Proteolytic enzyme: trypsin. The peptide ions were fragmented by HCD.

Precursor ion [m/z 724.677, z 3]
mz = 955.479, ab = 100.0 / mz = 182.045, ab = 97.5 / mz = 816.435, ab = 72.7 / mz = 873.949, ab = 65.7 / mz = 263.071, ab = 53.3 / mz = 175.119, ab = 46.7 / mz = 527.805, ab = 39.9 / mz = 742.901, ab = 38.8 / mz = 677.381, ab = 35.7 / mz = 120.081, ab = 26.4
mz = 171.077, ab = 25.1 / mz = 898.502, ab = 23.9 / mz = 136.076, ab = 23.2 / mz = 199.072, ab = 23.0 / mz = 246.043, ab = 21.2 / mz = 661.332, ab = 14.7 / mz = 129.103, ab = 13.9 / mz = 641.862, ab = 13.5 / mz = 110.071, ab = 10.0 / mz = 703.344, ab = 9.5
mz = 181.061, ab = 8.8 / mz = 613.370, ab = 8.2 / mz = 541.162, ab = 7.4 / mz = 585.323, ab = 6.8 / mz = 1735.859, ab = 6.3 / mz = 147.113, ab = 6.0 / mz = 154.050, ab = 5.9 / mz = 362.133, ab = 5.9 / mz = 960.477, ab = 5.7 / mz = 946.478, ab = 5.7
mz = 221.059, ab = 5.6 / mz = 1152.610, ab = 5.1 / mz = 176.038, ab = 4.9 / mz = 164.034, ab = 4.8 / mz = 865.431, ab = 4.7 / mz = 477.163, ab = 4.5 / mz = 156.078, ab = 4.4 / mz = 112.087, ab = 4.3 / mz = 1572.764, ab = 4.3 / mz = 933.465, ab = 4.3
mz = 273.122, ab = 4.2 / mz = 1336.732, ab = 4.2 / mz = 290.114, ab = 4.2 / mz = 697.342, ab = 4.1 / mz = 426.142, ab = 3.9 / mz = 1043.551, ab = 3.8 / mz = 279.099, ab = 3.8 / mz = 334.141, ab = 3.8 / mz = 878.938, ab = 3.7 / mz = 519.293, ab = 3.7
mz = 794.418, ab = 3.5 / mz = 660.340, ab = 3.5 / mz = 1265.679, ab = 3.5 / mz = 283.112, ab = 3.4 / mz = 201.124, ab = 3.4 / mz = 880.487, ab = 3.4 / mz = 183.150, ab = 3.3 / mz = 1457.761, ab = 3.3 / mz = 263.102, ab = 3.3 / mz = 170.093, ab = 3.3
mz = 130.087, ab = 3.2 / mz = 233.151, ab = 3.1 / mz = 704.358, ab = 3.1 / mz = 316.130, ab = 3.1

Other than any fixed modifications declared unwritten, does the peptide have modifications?
Yes. To be listed: oxidation on M2.

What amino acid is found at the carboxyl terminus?
It is arginine (R).

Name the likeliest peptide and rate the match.
DM(+15.99)YDFMALDRPSTPLIDR
Confidence: high

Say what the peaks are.
y16(2+) 955.479, y14(2+) 816.435, y15(2+) 873.949, b2 263.071, y1 175.119, y9(2+) 527.805, y13(2+) 742.901, y12(2+) 677.381, imm. F 120.081, y8 898.502, imm. Y 136.076, b2-CH4SO 199.072, y11(2+) 641.862, prec-CH4SO(3+) 703.344, y5 613.370, b4 541.162, y10(2+) 585.323, b3-CH4SO 362.133, y16-H2O(2+) 946.478, y10-NH3 1152.610, y15-NH3(2+) 865.431, b4-CH4SO 477.163, imm. R-NH3 112.087, y2-NH3 273.122, y12-NH3 1336.732, int. YD 279.099, y9-NH3(2+) 519.293, y11-NH3 1265.679, y8-H2O 880.487, int. DF 263.102